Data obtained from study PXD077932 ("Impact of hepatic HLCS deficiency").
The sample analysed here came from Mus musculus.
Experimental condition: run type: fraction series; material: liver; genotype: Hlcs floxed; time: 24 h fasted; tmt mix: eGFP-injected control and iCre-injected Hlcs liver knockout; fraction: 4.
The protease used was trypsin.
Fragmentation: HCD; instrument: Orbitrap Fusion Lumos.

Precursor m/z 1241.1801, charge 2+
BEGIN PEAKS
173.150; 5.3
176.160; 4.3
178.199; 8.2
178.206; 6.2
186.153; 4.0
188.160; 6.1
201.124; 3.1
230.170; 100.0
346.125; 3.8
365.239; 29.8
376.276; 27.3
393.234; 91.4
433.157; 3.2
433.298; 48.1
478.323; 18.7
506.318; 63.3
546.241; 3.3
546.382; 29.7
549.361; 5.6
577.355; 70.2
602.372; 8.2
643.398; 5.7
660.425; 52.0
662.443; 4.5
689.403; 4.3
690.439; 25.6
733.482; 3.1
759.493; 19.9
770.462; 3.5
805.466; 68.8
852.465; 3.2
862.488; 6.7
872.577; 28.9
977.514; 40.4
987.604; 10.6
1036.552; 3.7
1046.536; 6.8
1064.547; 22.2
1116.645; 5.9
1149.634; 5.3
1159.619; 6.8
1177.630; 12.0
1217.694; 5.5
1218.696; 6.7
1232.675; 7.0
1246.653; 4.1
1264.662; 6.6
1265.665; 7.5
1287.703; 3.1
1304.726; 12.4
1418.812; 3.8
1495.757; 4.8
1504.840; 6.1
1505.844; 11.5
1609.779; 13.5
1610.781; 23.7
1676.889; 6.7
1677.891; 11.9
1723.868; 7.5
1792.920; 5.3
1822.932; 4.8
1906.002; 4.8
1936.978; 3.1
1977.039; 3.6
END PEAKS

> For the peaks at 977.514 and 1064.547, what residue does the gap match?
Taking the difference yields 87.033, in agreement with serine (S), residue mass 87.032.

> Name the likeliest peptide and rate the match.
[TMT6plex]-YIALDGDSLSTEDLVNLGK[TMT6plex]
Reliability: 99%
Close rivals: -

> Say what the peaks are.
internal-SL (201.124), cleaved tag (230.170), internal-TED (346.125), a1 (365.239), y1 (376.276), b1 (393.234), internal-STED (433.157), y2 (433.298), a2 (478.323), b2 (506.318), y3 (546.382), a3 (549.361), b3 (577.355), y4-NH3 (643.398), y4 (660.425), a4 (662.443), b4 (690.439), y5 (759.493), b5 (805.466), b6 (862.488), y6 (872.577), b7 (977.514), y7 (987.604), y18-NH3 2+ (1036.552), b8-H2O (1046.536), b8 (1064.547), y8 (1116.645), a9 (1149.634), b9-H2O (1159.619), b9 (1177.630), y9 (1217.694), y9 13C (1218.696), parent-NH3 2+ (1232.675), b10-H2O (1246.653), b10 (1264.662), b10 13C (1265.665), y10-NH3 (1287.703), y10 (1304.726), y12 (1504.840), b13 (1609.779), b13 13C (1610.781), y14 (1676.889), y14 13C (1677.891)

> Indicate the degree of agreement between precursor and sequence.
From the calculated m/z, 1241.1781, an error of +1.6 ppm follows.

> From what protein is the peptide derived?
Histidine ammonia-lyase (Hal, P35492), residues 113 to 131.

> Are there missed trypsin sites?
The peptide contains none.